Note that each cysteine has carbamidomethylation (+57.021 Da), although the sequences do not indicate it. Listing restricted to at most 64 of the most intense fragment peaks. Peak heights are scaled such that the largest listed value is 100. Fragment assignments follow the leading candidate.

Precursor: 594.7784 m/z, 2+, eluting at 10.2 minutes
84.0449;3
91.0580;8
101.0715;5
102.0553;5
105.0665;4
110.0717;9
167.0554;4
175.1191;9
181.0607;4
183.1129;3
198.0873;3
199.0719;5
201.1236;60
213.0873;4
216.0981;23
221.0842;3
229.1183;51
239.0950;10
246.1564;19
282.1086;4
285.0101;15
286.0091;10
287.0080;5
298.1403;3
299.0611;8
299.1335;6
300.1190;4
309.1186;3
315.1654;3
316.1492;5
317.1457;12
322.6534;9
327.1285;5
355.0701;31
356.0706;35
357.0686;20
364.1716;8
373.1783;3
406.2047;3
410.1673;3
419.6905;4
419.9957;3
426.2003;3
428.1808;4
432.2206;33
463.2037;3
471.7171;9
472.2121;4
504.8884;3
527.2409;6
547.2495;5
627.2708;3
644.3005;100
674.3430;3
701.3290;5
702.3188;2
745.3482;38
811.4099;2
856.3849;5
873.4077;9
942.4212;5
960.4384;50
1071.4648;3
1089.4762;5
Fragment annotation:
| m/z | ion |
|---|---|
| 175.1191 | y1 +R |
| 246.1564 | y2 +A |
| 432.2206 | y4 +GE |
| 547.2495 | y5 +D |
| 644.3005 | y6 +P |
| 322.6534 | y6++ |
| 745.3482 | y7 +T |
| 373.1783 | y7++ |
| 873.4077 | y8 +Q |
| 960.4384 | y9 +S |
| 1089.4762 | y10 +E |
| 229.1183 | b2 +VE |
| 316.1492 | b3 +S |
| 627.2708 | y6-NH3 |
| 364.1716 | y7-H2O++ |
| 856.3849 | y8-NH3 |
| 942.4212 | y9-H2O |
| 471.7171 | y9-H2O++ |
| 472.2121 | y9-NH3++ |
| 1071.4648 | y10-H2O |
| 298.1403 | b3-H2O |
| 426.2003 | b4-H2O |
| 527.2409 | b5-H2O |
| 201.1236 | a2 |
| 198.0873 | int. SQ-H2O |
| 213.0873 | int. PD |
| 216.0981 | int. SQ |
| 299.1335 | int. SQT-H2O |
| 317.1457 | int. SQT |
| 84.0449 | Imm-E-H2O |
| 101.0715 | Imm-Q |
| 102.0553 | Imm-E |
Peptide: VESQTPDGEAR
Reliability: confident, 99%
Modifications: none
Elemental formula: C47H77N15O21
Error: +0.3 ppm
Matched intensity: 69%
Cleavages seen: 9 of 10
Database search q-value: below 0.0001
Protein: succinate dehydrogenase (sdhA, Q0RE27)
Protein positions: 594-604
Stretches of unproven order: G8-E9

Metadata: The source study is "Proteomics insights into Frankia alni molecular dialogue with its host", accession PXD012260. The sample analysed here came from Frankia alni ACN14a. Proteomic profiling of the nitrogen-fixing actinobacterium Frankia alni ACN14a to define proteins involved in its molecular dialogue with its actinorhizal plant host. The sample: strain: ACN14a. Peptides were produced with trypsin as the protease. The instrument in this experiment was Q Exactive.